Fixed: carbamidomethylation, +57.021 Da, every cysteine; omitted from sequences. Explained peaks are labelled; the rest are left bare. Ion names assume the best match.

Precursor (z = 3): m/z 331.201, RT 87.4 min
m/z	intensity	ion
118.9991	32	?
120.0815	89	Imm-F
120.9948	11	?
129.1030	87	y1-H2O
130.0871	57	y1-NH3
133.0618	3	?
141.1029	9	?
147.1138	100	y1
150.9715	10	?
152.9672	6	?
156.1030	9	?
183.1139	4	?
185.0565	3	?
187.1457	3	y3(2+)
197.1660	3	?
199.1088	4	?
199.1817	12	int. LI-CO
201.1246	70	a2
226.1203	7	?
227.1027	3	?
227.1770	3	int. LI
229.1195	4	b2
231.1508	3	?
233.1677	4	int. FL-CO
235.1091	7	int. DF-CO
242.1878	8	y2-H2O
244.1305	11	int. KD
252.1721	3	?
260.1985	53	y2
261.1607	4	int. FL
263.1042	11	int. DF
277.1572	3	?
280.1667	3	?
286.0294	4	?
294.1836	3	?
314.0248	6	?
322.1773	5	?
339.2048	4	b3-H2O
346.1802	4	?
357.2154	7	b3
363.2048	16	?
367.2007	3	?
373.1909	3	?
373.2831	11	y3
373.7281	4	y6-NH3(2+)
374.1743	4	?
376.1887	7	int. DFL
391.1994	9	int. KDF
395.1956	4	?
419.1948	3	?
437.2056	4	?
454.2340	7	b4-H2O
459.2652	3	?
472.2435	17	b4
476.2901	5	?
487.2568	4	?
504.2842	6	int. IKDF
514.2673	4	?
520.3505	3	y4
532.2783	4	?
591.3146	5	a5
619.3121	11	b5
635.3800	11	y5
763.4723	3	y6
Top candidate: DIKDFLIK
Reliability: 99%
Alternative assignments: -
Modified residues: none | Chemical formula: C47H78N10O13 | Matched intensity: 76% | Bonds covered: 6 of 7 | Source protein: Large ribosomal subunit protein eL38 (RpL38, Q5UAP8) | Position in protein: 7-14 | Protein's organism: Bombyx mori | Observed mass: 990.581 Da

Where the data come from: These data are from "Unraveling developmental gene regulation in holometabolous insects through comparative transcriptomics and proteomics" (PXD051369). Organism(s): Bombyx mori. Sample conditions: material: whole animal; time: egg, freshly laid (white); stage: egg. The digestion used trypsin. Tandem mass spectra were obtained on Orbitrap Exploris 480 by means of HCD fragmentation.